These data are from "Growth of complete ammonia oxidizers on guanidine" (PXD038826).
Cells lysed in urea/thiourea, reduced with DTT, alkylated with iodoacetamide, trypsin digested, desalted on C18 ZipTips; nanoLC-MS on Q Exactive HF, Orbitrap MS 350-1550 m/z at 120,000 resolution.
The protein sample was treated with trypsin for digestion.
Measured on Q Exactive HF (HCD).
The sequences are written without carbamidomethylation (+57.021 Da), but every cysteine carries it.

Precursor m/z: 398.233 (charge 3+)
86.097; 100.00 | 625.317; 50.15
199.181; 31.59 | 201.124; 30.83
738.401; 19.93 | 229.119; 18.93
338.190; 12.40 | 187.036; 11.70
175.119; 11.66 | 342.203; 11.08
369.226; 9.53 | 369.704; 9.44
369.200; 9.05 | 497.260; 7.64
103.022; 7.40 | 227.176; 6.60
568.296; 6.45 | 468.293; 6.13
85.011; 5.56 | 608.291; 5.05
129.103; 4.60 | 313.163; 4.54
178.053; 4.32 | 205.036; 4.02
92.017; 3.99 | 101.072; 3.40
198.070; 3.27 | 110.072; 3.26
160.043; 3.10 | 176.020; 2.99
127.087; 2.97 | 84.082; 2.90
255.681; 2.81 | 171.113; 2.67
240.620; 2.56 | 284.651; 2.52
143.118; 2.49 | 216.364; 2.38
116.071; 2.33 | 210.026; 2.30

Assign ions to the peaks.
175.119 -> y1 +R, 369.200 -> y3 +GH, 497.260 -> y4 +Q, 568.296 -> y5 +A, 284.651 -> y5(2+), 625.317 -> y6 +G, 313.163 -> y6(2+), 738.401 -> y7 +L, 369.704 -> y7(2+), 227.176 -> b2 +LL, 342.203 -> b3 +D, 240.620 -> y4-17(2+), 608.291 -> y6-17, 199.181 -> a2, 143.118 -> int LG-28, 171.113 -> int LG, 201.124 -> int LD-28, 229.119 -> int LD, 86.097 -> immonium L/I, 101.072 -> immonium Q, 110.072 -> immonium H

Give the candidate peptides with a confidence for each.
- LLDLLGAQGHR (confidence 99%)

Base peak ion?
Ion: immonium L/I. m/z: 86.097. Corresponds to the immonium ion of leucine or isoleucine.

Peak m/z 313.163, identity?
That peak, m/z 313.163, is y6(2+): the last 6 residues (GAQGHR), charge 2+.

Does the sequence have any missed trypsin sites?
No site was missed.